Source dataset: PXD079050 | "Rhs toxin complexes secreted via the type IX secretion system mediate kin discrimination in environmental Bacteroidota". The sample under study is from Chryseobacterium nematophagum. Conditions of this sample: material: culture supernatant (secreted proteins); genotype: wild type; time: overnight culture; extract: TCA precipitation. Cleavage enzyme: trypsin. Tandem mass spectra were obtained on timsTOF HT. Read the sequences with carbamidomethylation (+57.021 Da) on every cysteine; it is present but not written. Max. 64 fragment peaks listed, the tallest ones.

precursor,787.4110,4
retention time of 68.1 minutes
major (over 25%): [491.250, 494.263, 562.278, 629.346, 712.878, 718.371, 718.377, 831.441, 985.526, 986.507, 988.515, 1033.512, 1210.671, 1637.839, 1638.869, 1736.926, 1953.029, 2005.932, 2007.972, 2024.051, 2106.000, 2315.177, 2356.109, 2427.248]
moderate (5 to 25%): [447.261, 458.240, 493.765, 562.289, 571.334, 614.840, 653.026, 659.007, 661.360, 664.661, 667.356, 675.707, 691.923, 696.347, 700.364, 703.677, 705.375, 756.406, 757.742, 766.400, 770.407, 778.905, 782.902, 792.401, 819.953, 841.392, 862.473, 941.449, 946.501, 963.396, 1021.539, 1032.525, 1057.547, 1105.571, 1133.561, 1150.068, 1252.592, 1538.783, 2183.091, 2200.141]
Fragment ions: 718.371 [y7+], 1736.926 [b16+], 2024.051 [b19-H2O+], 1953.029 [b18-H2O+], 491.250 [y4+], 2315.177 [b22+], 562.278 [y5+], 831.441 [y8+], 712.878 [b13++], 1033.512 [y10+], 1637.839 [b15+], 1538.783 [b14+], 696.347 [y14-H2O++], 2200.141 [b21+], 1021.539 [b19++], 661.360 [y6+], 946.501 [y9+], 2183.091 [b21-NH3+], 782.902 [parent-NH3++++], 700.364 [y7-H2O+]
Candidates, best first: {"IKPSTVHSAFQIDNVVFSAASN(deam)LGVADQTK picked at isotope +1": "low", "IKPSTVHSAFQIDN(deam)VVFSAASNLGVADQTK picked at isotope +1": "very low"}